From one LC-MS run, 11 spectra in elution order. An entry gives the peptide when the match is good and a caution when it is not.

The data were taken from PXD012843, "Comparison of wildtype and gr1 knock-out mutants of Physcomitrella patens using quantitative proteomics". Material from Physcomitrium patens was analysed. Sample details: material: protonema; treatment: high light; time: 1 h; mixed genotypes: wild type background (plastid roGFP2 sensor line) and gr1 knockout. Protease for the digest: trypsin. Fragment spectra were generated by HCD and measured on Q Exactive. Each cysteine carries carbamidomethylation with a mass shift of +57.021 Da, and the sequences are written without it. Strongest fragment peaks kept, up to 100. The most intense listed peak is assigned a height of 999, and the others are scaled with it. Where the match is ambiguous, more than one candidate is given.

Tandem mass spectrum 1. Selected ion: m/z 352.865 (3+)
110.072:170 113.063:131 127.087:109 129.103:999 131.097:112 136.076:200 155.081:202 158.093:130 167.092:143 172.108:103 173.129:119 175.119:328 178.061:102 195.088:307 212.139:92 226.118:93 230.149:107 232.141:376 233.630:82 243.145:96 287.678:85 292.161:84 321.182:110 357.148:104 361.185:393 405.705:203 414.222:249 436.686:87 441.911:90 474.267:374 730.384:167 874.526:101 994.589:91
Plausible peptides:
1. TKPGAQLEGR (confident)
Modifications: none; Theoretical neutral mass: 1055.5724 Da; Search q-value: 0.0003; Neutral mass: 1055.573 Da
Peaks accounted for:
* 361.19 = y3
* 232.14 = y2
* 474.27 = y4
* 175.12 = y1
* 414.22 = y8 2+
* 405.71 = y8-NH3 2+
* 155.08 = internal PG
* 730.38 = y7
* 158.09 = y1-NH3
* 127.09 = internal PG-CO
* 230.15 = b2
* 226.12 = internal PGA
* 212.14 = b2-H2O
* 292.16 = b6 2+

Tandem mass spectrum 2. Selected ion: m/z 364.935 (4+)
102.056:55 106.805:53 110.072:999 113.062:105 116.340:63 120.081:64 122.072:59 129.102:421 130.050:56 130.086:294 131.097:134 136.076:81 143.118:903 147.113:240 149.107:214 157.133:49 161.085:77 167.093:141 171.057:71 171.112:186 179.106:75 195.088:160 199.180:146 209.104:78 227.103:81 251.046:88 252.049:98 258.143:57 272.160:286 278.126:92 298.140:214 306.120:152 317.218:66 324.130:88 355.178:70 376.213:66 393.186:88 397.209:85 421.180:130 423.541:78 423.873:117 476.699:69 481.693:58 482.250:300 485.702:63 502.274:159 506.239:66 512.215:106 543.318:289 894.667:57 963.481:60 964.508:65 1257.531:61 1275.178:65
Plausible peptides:
1. AVEGHPDAHPEAVK (confident)
Modifications: none; Theoretical neutral mass: 1455.7106 Da; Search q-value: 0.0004; Neutral mass: 1455.711 Da
Peaks accounted for:
* 110.07 = H immonium
* 143.12 = a2
* 129.10 = y1-H2O
* 482.25 = y9 2+
* 130.09 = y1-NH3
* 543.32 = y5
* 272.16 = y5 2+
* 147.11 = y1
* 298.14 = internal PEA
* 171.11 = b2
* 195.09 = internal GH
* 306.12 = internal EGH-H2O
* 167.09 = internal GH-CO
* 421.18 = internal EGHP
* 324.13 = internal EGH
* 397.21 = internal PEAV
* 227.10 = internal PE
* 209.10 = internal AH
* 376.21 = y7 2+
* 506.24 = b10 2+
* 317.22 = y3
* 963.48 = y9
* 102.06 = E immonium

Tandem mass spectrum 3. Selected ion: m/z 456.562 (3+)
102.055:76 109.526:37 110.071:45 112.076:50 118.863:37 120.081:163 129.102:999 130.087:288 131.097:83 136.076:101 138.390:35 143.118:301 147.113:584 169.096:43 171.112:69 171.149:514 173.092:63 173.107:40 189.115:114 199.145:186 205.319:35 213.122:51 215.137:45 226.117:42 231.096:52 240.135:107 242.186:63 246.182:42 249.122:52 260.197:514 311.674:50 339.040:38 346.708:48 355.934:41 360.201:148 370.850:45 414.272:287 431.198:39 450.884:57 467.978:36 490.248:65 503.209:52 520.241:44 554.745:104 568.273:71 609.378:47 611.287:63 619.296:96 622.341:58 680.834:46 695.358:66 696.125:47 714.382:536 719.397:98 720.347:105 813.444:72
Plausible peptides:
1. KEFDKTEDDLK (confident)
Modifications: none; Theoretical neutral mass: 1366.6616 Da; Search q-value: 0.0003; Neutral mass: 1366.664 Da
Peaks accounted for:
* 129.10 = y1-H2O
* 147.11 = y1
* 260.20 = y2
* 130.09 = y1-NH3
* 120.08 = F immonium
* 240.14 = b2-H2O
* 720.35 = y6
* 554.75 = b9 2+
* 619.30 = y5
* 102.06 = E immonium
* 490.25 = y4
* 242.19 = y2-H2O
* 611.29 = b10 2+
* 450.88 = prec-NH3 3+
* 503.21 = b4-NH3
* 370.85 = y9 3+
* 520.24 = b4

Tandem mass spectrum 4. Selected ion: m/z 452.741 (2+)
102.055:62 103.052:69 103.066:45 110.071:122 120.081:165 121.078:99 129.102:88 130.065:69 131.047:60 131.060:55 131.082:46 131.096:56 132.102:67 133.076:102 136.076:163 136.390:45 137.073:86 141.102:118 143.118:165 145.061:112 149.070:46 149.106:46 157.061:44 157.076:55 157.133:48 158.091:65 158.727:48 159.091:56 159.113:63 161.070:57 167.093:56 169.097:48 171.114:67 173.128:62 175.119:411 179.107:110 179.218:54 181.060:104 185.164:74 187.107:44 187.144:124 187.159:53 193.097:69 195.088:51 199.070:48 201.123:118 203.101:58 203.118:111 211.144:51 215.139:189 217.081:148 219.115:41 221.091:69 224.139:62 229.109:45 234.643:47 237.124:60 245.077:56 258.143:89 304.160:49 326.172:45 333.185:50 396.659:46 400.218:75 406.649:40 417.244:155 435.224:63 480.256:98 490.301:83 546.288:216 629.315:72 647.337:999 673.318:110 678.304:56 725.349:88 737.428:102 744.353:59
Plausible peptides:
1. SGITEIER (confident)
Modifications: none; Theoretical neutral mass: 903.4662 Da; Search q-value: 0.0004; Neutral mass: 903.467 Da
Peaks accounted for:
* 647.34 = y5
* 175.12 = y1
* 546.29 = y4
* 417.24 = y3
* 145.06 = b2
* 258.14 = b3
* 400.22 = y3-NH3
* 629.32 = y5-H2O
* 158.09 = y1-NH3
* 102.06 = E immonium
* 304.16 = y2

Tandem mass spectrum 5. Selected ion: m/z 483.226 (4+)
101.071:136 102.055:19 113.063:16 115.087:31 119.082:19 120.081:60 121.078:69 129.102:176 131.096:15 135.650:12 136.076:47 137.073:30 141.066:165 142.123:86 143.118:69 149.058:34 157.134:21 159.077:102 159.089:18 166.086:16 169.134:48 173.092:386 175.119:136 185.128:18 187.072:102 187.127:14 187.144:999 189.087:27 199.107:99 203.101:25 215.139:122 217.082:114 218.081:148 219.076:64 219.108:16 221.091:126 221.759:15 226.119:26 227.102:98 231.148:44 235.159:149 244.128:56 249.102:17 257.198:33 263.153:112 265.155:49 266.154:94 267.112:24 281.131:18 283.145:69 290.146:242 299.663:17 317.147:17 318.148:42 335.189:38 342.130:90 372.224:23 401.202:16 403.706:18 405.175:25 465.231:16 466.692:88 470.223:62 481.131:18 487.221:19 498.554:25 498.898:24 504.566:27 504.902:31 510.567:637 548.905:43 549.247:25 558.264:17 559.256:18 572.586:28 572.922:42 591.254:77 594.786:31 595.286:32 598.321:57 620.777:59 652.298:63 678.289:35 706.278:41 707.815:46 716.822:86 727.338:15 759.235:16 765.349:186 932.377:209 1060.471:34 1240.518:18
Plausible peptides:
1. TIADPEDKKPEDWDDR (confident)
Modifications: none; Theoretical neutral mass: 1928.8752 Da; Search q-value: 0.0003; Neutral mass: 1928.875 Da
Peaks accounted for:
* 187.14 = a2
* 510.57 = y12 3+
* 290.15 = y2
* 932.38 = y7
* 765.35 = y12 2+
* 175.12 = y1
* 215.14 = b2
* 159.08 = internal AD-CO
* 187.07 = internal AD
* 199.11 = internal PE-CO
* 227.10 = internal PE
* 342.13 = internal DPE
* 466.69 = y7 2+
* 716.82 = y11 2+
* 591.25 = y4
* 652.30 = y10 2+
* 470.22 = internal PEDK
* 598.32 = internal PEDKK
* 244.13 = internal DK
* 707.82 = y11-H2O 2+
* 548.91 = y13 3+
* 572.92 = y14 3+ iso1
* 706.28 = y5
* 1060.47 = y8
* 257.20 = internal KK
* 595.29 = y9 2+ iso1
* 594.79 = y9 2+
* 572.59 = y14 3+
* 405.18 = y3
* 372.22 = internal DKK
* 157.13 = internal IA-CO
* 102.06 = E immonium
* 185.13 = internal IA
* 159.09 = W immonium
* 401.20 = b4

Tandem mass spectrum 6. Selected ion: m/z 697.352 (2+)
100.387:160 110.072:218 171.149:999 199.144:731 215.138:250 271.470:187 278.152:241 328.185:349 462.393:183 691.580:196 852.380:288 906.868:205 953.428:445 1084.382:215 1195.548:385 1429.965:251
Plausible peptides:
1. VVELTGETATDMK (fairly confident)
Modifications: none; Theoretical neutral mass: 1392.6806 Da; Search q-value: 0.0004; Neutral mass: 1392.689 Da
Peaks accounted for:
* 171.15 = a2
* 199.14 = b2
* 953.43 = y9
* 1195.55 = y11
* 328.19 = b3
* 852.38 = y8
* 215.14 = internal LT
* 278.15 = y2

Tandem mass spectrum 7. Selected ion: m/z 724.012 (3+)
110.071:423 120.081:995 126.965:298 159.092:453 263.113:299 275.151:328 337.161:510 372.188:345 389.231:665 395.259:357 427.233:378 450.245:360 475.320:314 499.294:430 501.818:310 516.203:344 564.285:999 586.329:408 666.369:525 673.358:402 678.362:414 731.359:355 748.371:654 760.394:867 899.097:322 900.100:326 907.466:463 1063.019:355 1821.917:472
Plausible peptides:
1. HAQINPSPDTSDFSSSPLNR (fairly confident)
Modifications: none; Theoretical neutral mass: 2169.0087 Da; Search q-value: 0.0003; Neutral mass: 2169.014 Da
Peaks accounted for:
* 564.29 = b5
* 120.08 = F immonium
* 760.39 = y7
* 748.37 = b7
* 337.16 = b3
* 907.47 = y8
* 499.29 = y4
* 110.07 = H immonium
* 586.33 = y5
* 673.36 = y6
* 450.25 = b4
* 372.19 = y7-NH3 2+

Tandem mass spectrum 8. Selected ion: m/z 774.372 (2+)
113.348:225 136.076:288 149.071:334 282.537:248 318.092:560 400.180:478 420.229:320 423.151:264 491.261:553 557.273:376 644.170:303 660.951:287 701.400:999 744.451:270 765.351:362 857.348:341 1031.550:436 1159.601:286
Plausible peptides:
1. SDDAETDLPIACLK (fairly confident)
Modifications: only the fixed ones; Theoretical neutral mass: 1546.7185 Da; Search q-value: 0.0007; Neutral mass: 1546.729 Da
Peaks accounted for:
* 701.40 = y6
* 318.09 = b3
* 491.26 = y4
* 765.35 = prec-H2O 2+
* 420.23 = y3
* 1159.60 = y10

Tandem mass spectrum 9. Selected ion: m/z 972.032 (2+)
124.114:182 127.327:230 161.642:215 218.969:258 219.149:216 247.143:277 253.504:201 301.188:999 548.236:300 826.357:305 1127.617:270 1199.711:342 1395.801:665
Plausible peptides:
1. FVDDAPVAGLDSTIIKPGK (tentative)
Neutral mass: 1942.049 Da
Peaks accounted for:
* 301.19 = y3
* 1395.80 = y14
* 1199.71 = y12
* 548.24 = b5
* 247.14 = b2
* 219.15 = a2

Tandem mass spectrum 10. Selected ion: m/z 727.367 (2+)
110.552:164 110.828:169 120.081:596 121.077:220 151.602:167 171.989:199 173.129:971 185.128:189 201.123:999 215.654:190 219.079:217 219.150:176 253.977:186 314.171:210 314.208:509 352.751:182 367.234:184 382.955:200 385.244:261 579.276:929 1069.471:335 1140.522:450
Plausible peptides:
1. SIIAFVEDPDGYK (fairly confident)
Modifications: none; Theoretical neutral mass: 1452.7137 Da; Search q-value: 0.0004; Neutral mass: 1452.719 Da
Peaks accounted for:
* 201.12 = b2
* 173.13 = a2
* 579.28 = y5
* 120.08 = F immonium
* 314.21 = b3
* 1140.52 = y10
* 385.24 = b4
* 185.13 = internal IA
* 367.23 = b4-H2O

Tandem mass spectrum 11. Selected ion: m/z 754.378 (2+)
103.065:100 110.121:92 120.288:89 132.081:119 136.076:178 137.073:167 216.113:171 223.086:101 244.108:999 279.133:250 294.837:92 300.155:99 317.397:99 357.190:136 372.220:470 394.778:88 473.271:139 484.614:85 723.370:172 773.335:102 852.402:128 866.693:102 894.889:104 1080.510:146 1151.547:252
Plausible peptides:
1. GWIADIESYTPGAK (confident)
Modifications: none; Theoretical neutral mass: 1506.7355 Da; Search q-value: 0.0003; Neutral mass: 1506.741 Da
Peaks accounted for:
* 244.11 = b2
* 372.22 = y4
* 1151.55 = y11
* 136.08 = Y immonium
* 723.37 = y7
* 216.11 = a2
* 1080.51 = y10
* 473.27 = y5
* 357.19 = b3
* 852.40 = y8
* 300.16 = internal IAD